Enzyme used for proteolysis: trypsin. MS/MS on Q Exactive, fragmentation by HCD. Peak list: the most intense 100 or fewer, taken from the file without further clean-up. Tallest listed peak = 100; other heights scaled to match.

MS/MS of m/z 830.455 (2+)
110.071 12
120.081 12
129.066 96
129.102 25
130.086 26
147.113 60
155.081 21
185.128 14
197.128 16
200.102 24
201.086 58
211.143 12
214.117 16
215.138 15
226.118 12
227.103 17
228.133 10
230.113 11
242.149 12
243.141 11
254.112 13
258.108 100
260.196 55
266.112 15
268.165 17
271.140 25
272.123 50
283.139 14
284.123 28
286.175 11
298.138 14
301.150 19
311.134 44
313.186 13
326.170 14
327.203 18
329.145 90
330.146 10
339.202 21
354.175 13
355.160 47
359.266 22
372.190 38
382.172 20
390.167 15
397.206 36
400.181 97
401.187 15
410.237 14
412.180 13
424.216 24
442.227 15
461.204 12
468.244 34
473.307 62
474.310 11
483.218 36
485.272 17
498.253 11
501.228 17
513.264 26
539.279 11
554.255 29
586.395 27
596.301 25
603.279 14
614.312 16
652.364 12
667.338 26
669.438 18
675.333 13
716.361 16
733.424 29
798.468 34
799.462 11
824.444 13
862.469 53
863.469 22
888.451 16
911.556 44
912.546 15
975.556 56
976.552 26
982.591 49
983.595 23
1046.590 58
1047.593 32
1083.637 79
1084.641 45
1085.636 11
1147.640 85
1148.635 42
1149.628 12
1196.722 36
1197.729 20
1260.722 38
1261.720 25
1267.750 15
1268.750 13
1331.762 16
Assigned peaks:
258.11,b3+
400.18,b5+
129.07,b2+
329.15,b4+
1147.64,y10+
1083.64,y10-CH4SO+
473.31,y4+
147.11,y1+
201.09,int AE
1046.59,y9+
975.56,y8+
260.20,y2+
862.47,y7+
272.12,int AEA
982.59,y9-CH4SO+
1084.64,y10-CH4SO+ isotope
311.13,b4-H2O+
911.56,y8-CH4SO+
1148.64,y10+ isotope
372.19,a5+
1260.72,y11+
1196.72,y11-CH4SO+
798.47,y7-CH4SO+
1047.59,y9+ isotope
733.42,y6+
586.40,y5+
976.55,y8+ isotope
130.09,y1-NH3+
667.34,b8-H2O+
513.26,b6+
596.30,b7-H2O+
129.10,y1-H2O+
1261.72,y11+ isotope
983.60,y9-CH4SO+ isotope
863.47,y7+ isotope
359.27,y3+
1197.73,y11-CH4SO+ isotope
382.17,b5-H2O+
301.15,a4+
327.20,int INV
268.17,int ALT-H2O
485.27,a6+
1331.76,y12+
614.31,b7+
197.13,int LT-H2O
214.12,int NV
401.19,b5+ isotope
390.17,int LEM(ox)
215.14,int LT
185.13,int AL
254.11,int AEA-H2O
461.20,int ALEM(ox)
474.31,y4+ isotope
230.11,a3+
286.18,int ALT
1085.64,y10-CH4SO+ 2nd isotope
330.15,b4+ isotope
228.13,int IN
Best match: GAEAALTALEM(ox)INVIK, about even / GAEAALTALEM(ox)INVLK, about even
Leucine and isoleucine cannot be told apart here.
Observed mass: 1658.895 Da